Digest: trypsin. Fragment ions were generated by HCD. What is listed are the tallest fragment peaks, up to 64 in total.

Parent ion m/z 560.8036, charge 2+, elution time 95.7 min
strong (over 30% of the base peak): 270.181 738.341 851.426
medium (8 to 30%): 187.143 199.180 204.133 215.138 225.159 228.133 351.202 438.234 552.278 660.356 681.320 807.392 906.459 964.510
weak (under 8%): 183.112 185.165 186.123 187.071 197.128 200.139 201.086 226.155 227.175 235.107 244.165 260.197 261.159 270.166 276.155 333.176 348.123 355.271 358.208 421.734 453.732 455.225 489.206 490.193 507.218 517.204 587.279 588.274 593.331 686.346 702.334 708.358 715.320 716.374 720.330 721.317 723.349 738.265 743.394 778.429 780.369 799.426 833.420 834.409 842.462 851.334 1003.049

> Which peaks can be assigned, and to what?
204.133	y(2) +GK
351.202	y(3) +F
438.234	y(4) +S
552.278	y(5) +N
681.320	y(6) +E
738.341	y(7) +G
851.426	y(8) +L
964.510	y(9) +I
270.181	b(3) +GVI
186.123	y(2)-H2O
720.330	y(7)-H2O
721.317	y(7)-NH3
833.420	y(8)-H2O
187.071	int GE
199.180	int IL-CO
227.175	int IL
235.107	int SF

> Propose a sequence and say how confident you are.
GVILGENSFGK 0.99